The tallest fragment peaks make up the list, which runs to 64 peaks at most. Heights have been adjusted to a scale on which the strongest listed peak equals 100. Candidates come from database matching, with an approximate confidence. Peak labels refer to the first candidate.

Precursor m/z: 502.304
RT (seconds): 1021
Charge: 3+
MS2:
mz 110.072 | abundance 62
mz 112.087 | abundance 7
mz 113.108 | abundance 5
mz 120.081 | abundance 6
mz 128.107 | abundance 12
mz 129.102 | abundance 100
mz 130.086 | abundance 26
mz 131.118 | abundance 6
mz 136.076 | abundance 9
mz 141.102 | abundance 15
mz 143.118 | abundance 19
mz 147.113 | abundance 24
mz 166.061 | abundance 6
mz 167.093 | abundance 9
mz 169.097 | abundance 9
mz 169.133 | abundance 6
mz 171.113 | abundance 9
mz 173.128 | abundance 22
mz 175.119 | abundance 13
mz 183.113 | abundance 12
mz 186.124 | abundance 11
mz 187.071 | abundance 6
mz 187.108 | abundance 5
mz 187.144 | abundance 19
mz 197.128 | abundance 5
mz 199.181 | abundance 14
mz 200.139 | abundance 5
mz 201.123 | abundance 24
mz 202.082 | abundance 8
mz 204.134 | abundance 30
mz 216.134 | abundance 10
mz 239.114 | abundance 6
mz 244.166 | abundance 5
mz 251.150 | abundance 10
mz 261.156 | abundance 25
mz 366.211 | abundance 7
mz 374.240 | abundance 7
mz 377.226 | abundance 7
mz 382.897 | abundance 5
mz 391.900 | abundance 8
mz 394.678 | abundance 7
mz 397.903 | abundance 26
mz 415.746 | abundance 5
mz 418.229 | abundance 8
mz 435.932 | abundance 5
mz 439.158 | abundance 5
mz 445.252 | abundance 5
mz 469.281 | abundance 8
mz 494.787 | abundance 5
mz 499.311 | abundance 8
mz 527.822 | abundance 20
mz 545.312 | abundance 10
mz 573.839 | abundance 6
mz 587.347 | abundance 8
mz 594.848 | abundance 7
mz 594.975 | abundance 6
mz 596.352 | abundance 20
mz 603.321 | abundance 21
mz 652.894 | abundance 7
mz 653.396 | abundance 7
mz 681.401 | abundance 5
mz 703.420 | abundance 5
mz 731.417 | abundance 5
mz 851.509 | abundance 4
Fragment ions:
129.102 y1-18
110.072 imm(H)
204.134 y2
397.903 y11^3
130.086 y1-17
147.113 y1
201.123 b2
173.128 a2
596.352 y11^2
183.113 b2-18
186.124 y2-18
545.312 b10^2
469.281 y13^3
587.347 y11-18^2
499.311 y10^2
594.848 b11^2
653.396 y12^2 13C
652.894 y12^2
112.087 imm(R-17)
187.108 y2-17
703.420 y13^2
ID: VTIH(cam)TARPGVVIGK
Conf.: tentative
Neutral mass: 1503.890 Da

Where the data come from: Biological source: Aliivibrio salmonicida LFI1238. Recorded for this sample: strain: LFI1238; medium: minimal medium with 1% beta-chitin as sole carbon source; time: mid-exponential phase. The peptides come from proteins digested with trypsin. Instrument used: Q Exactive. Fragmentation used: HCD.